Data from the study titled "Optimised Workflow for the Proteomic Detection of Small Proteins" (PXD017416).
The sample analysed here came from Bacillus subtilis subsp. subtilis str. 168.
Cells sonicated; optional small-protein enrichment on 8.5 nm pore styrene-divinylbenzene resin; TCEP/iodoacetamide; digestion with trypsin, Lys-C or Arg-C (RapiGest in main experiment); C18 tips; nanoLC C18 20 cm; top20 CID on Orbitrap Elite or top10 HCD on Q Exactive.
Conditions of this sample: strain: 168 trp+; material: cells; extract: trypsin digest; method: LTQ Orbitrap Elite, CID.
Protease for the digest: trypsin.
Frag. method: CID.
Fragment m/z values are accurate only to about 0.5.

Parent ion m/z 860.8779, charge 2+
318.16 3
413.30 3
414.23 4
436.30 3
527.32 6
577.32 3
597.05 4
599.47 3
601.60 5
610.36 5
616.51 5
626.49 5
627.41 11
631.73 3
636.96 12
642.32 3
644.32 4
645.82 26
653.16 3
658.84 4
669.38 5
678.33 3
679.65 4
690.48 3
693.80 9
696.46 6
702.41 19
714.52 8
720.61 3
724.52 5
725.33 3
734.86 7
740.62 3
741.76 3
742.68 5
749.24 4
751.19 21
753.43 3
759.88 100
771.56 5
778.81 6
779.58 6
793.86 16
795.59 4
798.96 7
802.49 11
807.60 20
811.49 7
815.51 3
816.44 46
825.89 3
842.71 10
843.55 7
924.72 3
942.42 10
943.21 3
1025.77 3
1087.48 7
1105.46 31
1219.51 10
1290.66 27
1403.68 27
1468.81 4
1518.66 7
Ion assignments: {"y3": 318.16, "y4-H2O": 413.30, "y6": 616.51, "b11-H2O^2": 636.96, "b11^2": 645.82, "b6-H2O": 678.33, "b6": 696.46, "b12^2": 702.41, "b13^2": 759.88, "y7": 779.58, "b14-H2O^2": 807.60, "b7": 811.49, "b14^2": 816.44, "b8": 942.42, "b9-H2O": 1087.48, "b9": 1105.46, "b10": 1219.51, "b11": 1290.66, "b12": 1403.68, "b13": 1518.66}
Ranking:
1. SEVHNEDMYNAIDLA (very high)
Elemental formula: C72H109N19O28S; From protein: Ribosome hibernation promotion factor (yvyD, P28368); Position in protein: 66-80; Organism: Bacillus subtilis; Termini: one end was not made by the enzyme; Order taken from the database: S1-E6